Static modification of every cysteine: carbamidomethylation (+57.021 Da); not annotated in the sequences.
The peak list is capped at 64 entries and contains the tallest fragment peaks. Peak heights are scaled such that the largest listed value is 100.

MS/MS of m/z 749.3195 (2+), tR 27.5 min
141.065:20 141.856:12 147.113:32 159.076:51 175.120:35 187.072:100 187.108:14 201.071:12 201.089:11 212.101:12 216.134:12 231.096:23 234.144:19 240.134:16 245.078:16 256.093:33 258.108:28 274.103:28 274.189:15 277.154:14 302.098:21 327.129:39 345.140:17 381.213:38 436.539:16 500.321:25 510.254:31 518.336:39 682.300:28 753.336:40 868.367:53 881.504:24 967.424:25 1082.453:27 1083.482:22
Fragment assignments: 147.11: y(1) +K, 234.14: y(2) +S, 381.21: y(3) +F, 510.25: y(4) +E, 682.30: y(6) +GD, 753.34: y(7) +A, 868.37: y(8) +D, 1082.45: y(10) +DV, 187.07: b(2) +AD, 258.11: b(3) +A, 345.14: b(4) +S, 216.13: y(2)-H2O, 327.13: b(4)-H2O, 159.08: a(2), 245.08: int DE, 256.09: int DAS-H2O, 274.10: int DAS, 302.10: int GDE
Possible peptides:
- ADASADVDAGDEFSK | 0.99
Modifications: none
Formula: C61H92N16O28
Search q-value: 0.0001
Species: Madurella mycetomatis
Observed mass: 1496.624 Da

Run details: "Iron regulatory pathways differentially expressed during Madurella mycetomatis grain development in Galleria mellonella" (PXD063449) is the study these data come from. Species sampled: Madurella mycetomatis. Sample details: strain: MM55; material: mycelia; treatment: iron limitation; time: 7 days; medium: iron-deplete yeast nitrogen base with glucose and glutamine, pH 6.5; extract: SDS lysate, FASP tryptic digest. Peptides were produced with trypsin as the protease. MS2 spectra: HCD, acquired on Q Exactive.